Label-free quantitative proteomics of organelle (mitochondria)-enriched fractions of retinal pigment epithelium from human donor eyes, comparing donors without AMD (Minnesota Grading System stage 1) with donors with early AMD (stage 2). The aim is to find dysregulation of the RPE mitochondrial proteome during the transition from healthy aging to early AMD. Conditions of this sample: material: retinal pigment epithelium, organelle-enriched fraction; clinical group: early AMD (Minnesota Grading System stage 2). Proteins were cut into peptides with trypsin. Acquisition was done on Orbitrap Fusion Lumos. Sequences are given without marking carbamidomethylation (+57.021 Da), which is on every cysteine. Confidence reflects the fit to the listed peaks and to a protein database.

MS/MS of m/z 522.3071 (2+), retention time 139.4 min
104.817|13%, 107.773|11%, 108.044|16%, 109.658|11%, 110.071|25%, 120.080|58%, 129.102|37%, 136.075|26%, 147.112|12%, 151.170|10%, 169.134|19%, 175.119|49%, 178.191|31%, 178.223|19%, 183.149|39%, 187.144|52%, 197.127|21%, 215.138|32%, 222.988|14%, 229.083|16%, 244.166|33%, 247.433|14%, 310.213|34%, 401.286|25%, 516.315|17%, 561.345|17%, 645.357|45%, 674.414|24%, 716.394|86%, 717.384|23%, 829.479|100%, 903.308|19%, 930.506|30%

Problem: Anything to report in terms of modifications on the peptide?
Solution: No, none to report.

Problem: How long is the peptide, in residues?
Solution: Its length is 9 residues.

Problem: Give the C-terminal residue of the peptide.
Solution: That is arginine (R).

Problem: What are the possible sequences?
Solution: LTLAEDILR
Conf.: near certain
Close rivals: nothing close

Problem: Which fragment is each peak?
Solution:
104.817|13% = ?, 107.773|11% = ?, 108.044|16% = ?, 109.658|11% = ?, 110.071|25% = ?, 120.080|58% = ?, 129.102|37% = ?, 136.075|26% = ?, 147.112|12% = ?, 151.170|10% = ?, 169.134|19% = ?, 175.119|49% = y1, 178.191|31% = ?, 178.223|19% = ?, 183.149|39% = ?, 187.144|52% = a2, 197.127|21% = b2-18, 215.138|32% = b2, 222.988|14% = ?, 229.083|16% = ?, 244.166|33% = ?, 247.433|14% = ?, 310.213|34% = b3-18, 401.286|25% = y3, 516.315|17% = y4, 561.345|17% = ?, 645.357|45% = y5, 674.414|24% = ?, 716.394|86% = y6, 717.384|23% = ?, 829.479|100% = y7, 903.308|19% = ?, 930.506|30% = ?

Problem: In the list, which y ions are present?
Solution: y1, y3, y4, y5, y6 and y7.

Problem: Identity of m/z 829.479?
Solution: m/z 829.479 = y7; the last 7 residues (LAEDILR), charge 1+.

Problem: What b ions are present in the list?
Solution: b2.

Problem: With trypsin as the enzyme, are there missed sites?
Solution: Missed cleavages: none.